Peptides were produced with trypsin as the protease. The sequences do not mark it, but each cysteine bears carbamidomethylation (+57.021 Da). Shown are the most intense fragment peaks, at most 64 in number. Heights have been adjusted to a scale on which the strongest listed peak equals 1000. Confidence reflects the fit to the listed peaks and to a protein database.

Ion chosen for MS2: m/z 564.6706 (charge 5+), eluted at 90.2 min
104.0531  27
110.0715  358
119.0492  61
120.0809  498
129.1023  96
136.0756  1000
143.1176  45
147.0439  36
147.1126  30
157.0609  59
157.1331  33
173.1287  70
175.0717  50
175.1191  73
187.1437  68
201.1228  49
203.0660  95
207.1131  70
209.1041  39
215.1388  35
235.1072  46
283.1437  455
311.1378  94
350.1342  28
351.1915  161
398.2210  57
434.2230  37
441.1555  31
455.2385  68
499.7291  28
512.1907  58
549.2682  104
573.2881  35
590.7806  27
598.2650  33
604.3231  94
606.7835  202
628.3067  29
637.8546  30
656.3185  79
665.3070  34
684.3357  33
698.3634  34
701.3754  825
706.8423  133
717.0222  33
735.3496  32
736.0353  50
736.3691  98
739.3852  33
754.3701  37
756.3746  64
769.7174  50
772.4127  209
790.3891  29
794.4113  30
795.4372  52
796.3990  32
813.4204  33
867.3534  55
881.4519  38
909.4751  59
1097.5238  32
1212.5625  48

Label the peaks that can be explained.
* 104.0531 = imm. M
* 110.0715 = imm. H
* 120.0809 = imm. F
* 136.0756 = imm. Y
* 173.1287 = internal-VT-CO
* 175.0717 = internal-SD-CO
* 175.1191 = y1
* 201.1228 = internal-VT
* 203.0660 = internal-SD
* 207.1131 = internal-FS-CO
* 209.1041 = internal-HA
* 235.1072 = internal-FS
* 283.1437 = a2
* 311.1378 = b2
* 350.1342 = internal-FSD
* 351.1915 = y6²⁺
* 434.2230 = y3
* 441.1555 = internal-N[Deamidated]GMH
* 455.2385 = y8²⁺
* 549.2682 = y10²⁺
* 604.3231 = y5
* 606.7835 = y11²⁺
* 656.3185 = y12²⁺
* 701.3754 = y6
* 706.8423 = y13²⁺
* 717.0222 = y20³⁺
* 736.0353 = y21³⁺
* 736.3691 = y21³⁺ M+1
* 756.3746 = y14²⁺
* 769.7174 = y22³⁺
* 772.4127 = y7
* 881.4519 = y16²⁺
* 909.4751 = y8
* 1097.5238 = y10
* 1212.5625 = y11

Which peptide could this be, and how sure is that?
YFSDTGGSDKHLVTVN[Deamidated]GMHAPGLCVR
Certainty: confident

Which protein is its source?
Prostatic spermine-binding protein (Sbp, P15501), residues 118 to 143.

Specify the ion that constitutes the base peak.
The signal at m/z 136.0756 is annotated imm. Y: the immonium ion of tyrosine.

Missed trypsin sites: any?
The enzyme failed to cut after K10, giving a count of 1.